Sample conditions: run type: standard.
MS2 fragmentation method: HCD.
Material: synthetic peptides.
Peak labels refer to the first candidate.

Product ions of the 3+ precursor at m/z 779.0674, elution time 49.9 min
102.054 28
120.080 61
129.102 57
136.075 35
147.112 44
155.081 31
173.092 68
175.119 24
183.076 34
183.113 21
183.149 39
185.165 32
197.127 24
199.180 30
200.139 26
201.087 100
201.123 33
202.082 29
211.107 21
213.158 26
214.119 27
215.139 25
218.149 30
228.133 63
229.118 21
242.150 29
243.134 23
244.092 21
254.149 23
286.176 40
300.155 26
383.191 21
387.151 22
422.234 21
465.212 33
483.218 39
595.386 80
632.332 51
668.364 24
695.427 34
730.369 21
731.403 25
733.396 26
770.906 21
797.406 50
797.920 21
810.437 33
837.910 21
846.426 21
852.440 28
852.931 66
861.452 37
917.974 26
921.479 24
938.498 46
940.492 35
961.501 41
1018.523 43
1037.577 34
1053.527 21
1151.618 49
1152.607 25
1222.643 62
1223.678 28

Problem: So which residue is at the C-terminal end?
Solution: Lysine, symbol K.

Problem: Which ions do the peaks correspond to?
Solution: {"102.054": "a1", "129.102": "y1-H2O", "147.112": "y1", "173.092": "a2", "183.076": "b2-H2O", "200.139": "y2-H2O", "201.087": "b2", "201.123": "y2-NH3", "202.082": "int(NS)", "214.119": "int(VN)", "215.139": "int(EL-CO)", "218.149": "y2", "228.133": "int(VQ)", "242.150": "int(LQ)", "243.134": "int(EL)", "244.092": "int(QD)", "300.155": "b3", "387.151": "int(QEE)", "483.218": "b5-H2O", "668.364": "y12²⁺", "695.427": "y6", "797.406": "y14²⁺", "810.437": "y7", "852.440": "y15-H2O²⁺", "852.931": "y15-NH3²⁺", "861.452": "y15²⁺", "917.974": "y16²⁺", "921.479": "y8-NH3", "938.498": "y8", "961.501": "y17²⁺", "1018.523": "y18²⁺", "1037.577": "y9", "1151.618": "y10", "1222.643": "y11"}

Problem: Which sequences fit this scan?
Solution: EAVNSLQEELANVQDHLNLAK
P(correct): 99%

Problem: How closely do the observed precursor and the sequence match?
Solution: The calculated m/z comes out at 779.0678, for an error of -0.5 ppm.

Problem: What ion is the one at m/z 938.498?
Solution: m/z 938.498 is due to y8, that is, the last 8 residues (QDHLNLAK), charge 1+.

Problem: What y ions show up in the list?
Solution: y1, y2, y6, y7, y8, y9, y10, y11, y12, y14, y15, y16, y17 and y18.